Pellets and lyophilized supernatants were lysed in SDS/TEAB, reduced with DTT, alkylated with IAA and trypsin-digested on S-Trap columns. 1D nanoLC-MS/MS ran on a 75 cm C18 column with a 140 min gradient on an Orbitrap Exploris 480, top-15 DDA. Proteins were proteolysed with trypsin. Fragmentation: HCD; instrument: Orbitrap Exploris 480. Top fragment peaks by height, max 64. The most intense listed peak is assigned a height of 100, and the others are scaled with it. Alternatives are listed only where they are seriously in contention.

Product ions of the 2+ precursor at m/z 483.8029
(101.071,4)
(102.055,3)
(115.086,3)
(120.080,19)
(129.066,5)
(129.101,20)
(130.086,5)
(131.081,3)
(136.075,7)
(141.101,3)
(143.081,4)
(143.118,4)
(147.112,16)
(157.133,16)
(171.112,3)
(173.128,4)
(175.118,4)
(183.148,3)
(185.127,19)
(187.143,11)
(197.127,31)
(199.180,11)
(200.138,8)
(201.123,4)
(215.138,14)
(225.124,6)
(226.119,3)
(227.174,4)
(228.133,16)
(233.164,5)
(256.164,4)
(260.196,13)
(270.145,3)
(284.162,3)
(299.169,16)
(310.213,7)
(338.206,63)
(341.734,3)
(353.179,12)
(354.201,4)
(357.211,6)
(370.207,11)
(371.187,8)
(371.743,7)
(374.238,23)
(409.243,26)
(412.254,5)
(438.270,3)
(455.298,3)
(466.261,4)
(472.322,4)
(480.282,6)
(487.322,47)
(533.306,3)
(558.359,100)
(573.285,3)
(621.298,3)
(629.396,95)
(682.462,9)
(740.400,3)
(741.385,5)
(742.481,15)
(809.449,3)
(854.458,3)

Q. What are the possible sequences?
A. [-17.0265]-QILAALNIK, 99%

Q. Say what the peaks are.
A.
101.07  Q immonium
115.09  internal AA-CO
129.10  y(1)-H2O
130.09  y(1)-NH3
143.08  internal AA
147.11  y(1)
157.13  internal LA-CO
185.13  internal LA
197.13  a(2)
199.18  internal IL-CO
200.14  internal LN-CO
225.12  b(2)
227.17  internal IL
228.13  internal LN
256.16  internal LAA
260.20  y(2)
299.17  internal ALN
310.21  a(3)
338.21  b(3)
357.21  y(3)-NH3
370.21  internal AALN
371.74  y(7)++
374.24  y(3)
409.24  b(4)
412.25  internal ALNI
480.28  b(5)
487.32  y(4)
558.36  y(5)
629.40  y(6)
742.48  y(7)

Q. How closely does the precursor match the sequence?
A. Calculated m/z 483.8028 implies an error of +0.3 ppm.

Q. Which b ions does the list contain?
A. b2, b3, b4 and b5.